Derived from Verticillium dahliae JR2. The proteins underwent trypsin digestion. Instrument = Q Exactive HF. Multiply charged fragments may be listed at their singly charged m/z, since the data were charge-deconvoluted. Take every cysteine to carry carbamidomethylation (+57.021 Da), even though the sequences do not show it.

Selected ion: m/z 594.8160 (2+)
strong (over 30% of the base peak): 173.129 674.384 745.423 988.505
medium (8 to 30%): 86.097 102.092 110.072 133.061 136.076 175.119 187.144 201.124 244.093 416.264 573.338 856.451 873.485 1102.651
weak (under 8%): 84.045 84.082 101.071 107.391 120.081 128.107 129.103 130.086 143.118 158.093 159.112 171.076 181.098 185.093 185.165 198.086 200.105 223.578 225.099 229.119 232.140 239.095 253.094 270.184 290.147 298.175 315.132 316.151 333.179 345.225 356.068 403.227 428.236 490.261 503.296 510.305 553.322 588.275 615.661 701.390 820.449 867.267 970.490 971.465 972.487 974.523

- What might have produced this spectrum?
  SIDQATGLIDR
Est. probability: 99%

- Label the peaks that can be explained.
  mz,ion
84.045,immonium Q-NH3
86.097,immonium L/I
101.071,immonium Q
158.093,y1-NH3
173.129,a2
175.119,y1
200.105,internal QA
201.124,b2
229.119,internal ID
244.093,internal DQ
290.147,y2
315.132,internal DQA
316.151,b3
403.227,y3
428.236,y8-H2O++
573.338,y5
674.384,y6
745.423,y7
856.451,y8-NH3
873.485,y8
970.490,y9-H2O
988.505,y9

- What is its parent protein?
  Eukaryotic translation initiation factor 3 subunit F (BJF96_g1488, A0A2J8CRV8), residues 225 to 235.

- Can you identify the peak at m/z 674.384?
  The ion y6 gives the peak at m/z 674.384; it corresponds to the last 6 residues (TGLIDR), charge 1+.

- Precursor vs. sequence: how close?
  A theoretical m/z of 594.8146 puts the error at +2.4 ppm.

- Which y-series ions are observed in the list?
  y1, y2, y3, y5, y6, y7, y8 and y9.